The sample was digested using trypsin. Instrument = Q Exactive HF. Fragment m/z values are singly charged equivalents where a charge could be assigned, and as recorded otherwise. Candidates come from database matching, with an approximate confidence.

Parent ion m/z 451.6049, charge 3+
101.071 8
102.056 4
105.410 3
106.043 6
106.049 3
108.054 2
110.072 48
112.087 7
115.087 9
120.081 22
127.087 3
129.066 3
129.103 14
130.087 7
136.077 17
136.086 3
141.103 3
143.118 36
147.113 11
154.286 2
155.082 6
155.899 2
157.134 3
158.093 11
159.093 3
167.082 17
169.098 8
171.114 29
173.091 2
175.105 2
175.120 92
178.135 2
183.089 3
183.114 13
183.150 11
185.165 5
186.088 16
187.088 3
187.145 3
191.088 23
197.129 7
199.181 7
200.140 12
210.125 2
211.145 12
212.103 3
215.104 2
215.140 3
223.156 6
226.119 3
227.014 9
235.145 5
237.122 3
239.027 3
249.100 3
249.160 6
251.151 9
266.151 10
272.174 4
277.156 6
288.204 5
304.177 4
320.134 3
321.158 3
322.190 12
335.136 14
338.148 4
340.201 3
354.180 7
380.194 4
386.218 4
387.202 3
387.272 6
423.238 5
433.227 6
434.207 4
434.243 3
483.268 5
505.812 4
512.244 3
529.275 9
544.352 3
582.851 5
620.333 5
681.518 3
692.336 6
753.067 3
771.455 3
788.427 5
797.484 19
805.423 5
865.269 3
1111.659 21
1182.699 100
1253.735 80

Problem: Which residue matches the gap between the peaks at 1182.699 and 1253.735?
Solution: Gap: 71.036 | Match: alanine (A) | Residue mass: 71.037

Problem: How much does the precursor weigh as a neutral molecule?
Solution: 1351.793 Da, the result of (m/z minus 1.00728) times 3.

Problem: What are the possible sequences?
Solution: VAATGRPLAELVR, near certain

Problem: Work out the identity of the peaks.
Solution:
| m/z | ion |
|---|---|
| 102.056 | imm E |
| 112.087 | imm R-NH3 |
| 143.118 | a_2 |
| 155.082 | internal-AT-H2O |
| 158.093 | y_1-NH3 |
| 171.114 | b_2 |
| 173.091 | internal-AT |
| 175.120 | y_1 |
| 183.150 | internal-PL-CO |
| 211.145 | internal-PL |
| 386.218 | internal-ATGR |
| 387.272 | y_3 |
| 505.812 | y_9++ |
| 582.851 | y_11-H2O++ |
| 797.484 | y_7 |
| 1111.659 | y_10 |
| 1182.699 | y_11 |
| 1253.735 | y_12 |

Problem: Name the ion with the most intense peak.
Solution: It is y_11 at m/z 1182.699: the last 11 residues (ATGRPLAELVR), charge 1+.

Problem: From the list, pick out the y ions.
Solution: y1, y3, y7, y9, y10, y11 and y12.

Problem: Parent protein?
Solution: Phosphoglucosamine mutase (glmM, A0ABY3Z3M7), residues 358 to 370.